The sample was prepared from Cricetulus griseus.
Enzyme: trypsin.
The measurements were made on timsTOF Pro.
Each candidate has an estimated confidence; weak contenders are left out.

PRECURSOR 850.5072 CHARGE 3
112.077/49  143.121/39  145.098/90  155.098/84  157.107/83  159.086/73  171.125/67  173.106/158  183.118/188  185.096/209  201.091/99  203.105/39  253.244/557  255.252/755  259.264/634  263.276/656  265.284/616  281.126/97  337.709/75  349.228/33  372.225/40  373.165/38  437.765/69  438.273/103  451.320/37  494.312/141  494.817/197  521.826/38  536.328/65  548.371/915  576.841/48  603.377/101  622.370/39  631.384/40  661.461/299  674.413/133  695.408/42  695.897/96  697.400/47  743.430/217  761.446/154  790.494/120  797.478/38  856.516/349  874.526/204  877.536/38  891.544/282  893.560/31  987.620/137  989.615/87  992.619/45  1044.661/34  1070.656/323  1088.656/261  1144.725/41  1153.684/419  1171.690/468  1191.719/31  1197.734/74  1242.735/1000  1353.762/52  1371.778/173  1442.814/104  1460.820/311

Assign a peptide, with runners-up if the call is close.
(+304.21)-AAGVASLLTTAEAVVTEIPK(+304.21) (confidence 99%)

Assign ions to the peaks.
1242.735	b11-H2O
548.371	y2
1171.690	b10-H2O
856.516	b7-H2O
1070.656	b9-H2O
1460.820	b13
661.461	y3
891.544	y5
1088.656	b9
743.430	b6-H2O
874.526	b7
1371.778	b12-H2O
761.446	b6
987.620	b8
674.413	b5
790.494	y4
1442.814	b13-H2O
603.377	b4
437.765	y5-NH3²⁺
451.320	y1

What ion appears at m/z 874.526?
m/z 874.526 is assigned as b7, that is, the first 7 residues (AAGVASL), charge 1+.

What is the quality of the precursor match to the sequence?
Theoretical m/z 850.5064; mass error +1.0 ppm.